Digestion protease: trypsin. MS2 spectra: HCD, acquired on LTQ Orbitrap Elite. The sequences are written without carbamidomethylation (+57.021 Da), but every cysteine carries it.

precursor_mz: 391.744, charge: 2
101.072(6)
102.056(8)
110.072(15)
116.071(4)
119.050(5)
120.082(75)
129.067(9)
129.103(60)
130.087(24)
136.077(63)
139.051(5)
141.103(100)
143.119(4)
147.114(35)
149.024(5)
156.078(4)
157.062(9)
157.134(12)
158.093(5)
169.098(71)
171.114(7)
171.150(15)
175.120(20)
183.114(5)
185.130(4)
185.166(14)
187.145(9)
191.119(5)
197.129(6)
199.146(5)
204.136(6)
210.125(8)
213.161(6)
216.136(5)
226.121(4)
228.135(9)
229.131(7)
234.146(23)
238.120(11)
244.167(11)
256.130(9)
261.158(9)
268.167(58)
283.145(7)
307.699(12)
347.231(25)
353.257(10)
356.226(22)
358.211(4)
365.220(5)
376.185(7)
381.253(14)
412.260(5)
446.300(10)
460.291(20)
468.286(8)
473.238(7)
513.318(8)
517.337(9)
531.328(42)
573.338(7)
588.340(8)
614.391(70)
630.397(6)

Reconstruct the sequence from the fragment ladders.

Precursor m/z 391.744, charge 2+, neutral mass 781.473 Da.

The y ladder begins at 19.018 (water plus a proton) and is read from the C-terminus:
y1 147.114: +128.096 = K
y2 234.146: +87.032 = S
y3 347.231: +113.085 = L/I
y4 446.300: +99.069 = V
y5 517.337: +71.037 = A
y6 614.391: +97.054 = P
Intact peptide (MH+) less the final y ion: 168.09 = maybe A + P; order not shown

That gives (168.09 Da)PAVLSK; these steps do not settle the rest. Mass does not tell L from I, so L stands for either.

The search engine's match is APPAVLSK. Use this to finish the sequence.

168.09 = AP (calculated 168.090)
The peptide's calculated mass is 781.470 Da.

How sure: high
Ions assigned:
129.103	y1-H2O
130.087	y1-NH3
141.103	a2
143.119	AV-CO internal
147.114	y1
169.098	b2
171.114	AV internal
185.166	VL-CO internal
213.161	VL internal
216.136	y2-H2O
234.146	y2
268.167	PAV internal
307.699	y6++
347.231	y3
356.226	y7++
365.220	PPAV internal
381.253	PAVL internal
446.300	y4
468.286	PAVLS internal
517.337	y5
531.328	b6-H2O
614.391	y6